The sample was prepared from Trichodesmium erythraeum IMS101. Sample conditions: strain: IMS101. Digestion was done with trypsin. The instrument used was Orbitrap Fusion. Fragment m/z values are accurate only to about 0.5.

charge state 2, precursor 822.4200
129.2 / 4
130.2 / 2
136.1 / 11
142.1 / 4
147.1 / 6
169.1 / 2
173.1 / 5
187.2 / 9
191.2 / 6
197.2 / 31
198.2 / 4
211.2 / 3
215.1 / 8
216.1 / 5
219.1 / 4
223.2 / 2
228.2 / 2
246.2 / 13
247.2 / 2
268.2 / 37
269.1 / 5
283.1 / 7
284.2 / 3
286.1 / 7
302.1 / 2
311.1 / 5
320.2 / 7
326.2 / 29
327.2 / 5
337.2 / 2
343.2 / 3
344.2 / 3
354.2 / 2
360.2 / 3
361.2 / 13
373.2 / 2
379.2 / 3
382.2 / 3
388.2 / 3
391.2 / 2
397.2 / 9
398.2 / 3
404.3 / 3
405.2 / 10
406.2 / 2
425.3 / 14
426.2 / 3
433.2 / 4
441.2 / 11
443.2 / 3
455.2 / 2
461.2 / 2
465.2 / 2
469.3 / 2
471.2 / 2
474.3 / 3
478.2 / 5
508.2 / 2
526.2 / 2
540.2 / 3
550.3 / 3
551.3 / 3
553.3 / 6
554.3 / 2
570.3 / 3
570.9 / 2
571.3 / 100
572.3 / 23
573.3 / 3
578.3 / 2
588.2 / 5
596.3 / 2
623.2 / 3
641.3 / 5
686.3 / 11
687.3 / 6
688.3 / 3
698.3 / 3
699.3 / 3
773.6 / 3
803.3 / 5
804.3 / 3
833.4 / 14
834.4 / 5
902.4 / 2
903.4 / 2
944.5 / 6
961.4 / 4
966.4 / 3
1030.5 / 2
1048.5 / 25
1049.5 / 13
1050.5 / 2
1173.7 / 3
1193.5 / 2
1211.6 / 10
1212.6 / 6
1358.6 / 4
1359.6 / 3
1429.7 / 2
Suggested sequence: LTAFYSQFDPLDVK
Confidence: 99%
Could also be: none in contention
PTMs: none
Formula: C78H114N16O23
Theoretical neutral mass: 1642.8243 Da
Mass error: +0.7 ppm
Matched intensity: 61%
Protein match: L-glutamate gamma-semialdehyde dehydrogenase (Tery_3446, Q10YY5)
Location: 209-222
Precursor neutral mass: 1642.825 Da
Order taken from the database: L1-T2
Annotated peaks:
136.1,imm. Y
147.1,y1
187.2,a2
197.2,b2-18
215.1,b2
228.2,y2-18
246.2,y2
268.2,b3-18
286.1,b3
343.2,y3-18
344.2,y3-17
361.2,y3
405.2,a4
433.2,b4
474.3,y4
553.3,y5-18
571.3,y5
572.3,y5 13C
578.3,b5-18
596.3,b5
686.3,y6
687.3,y6 13C
833.4,y7
834.4,y7 13C
944.5,y8-17
961.4,y8
1030.5,y9-18
1048.5,y9
1049.5,y9 13C
1193.5,y10-18
1211.6,y10
1212.6,y10 13C
1358.6,y11
1359.6,y11 13C
1429.7,y12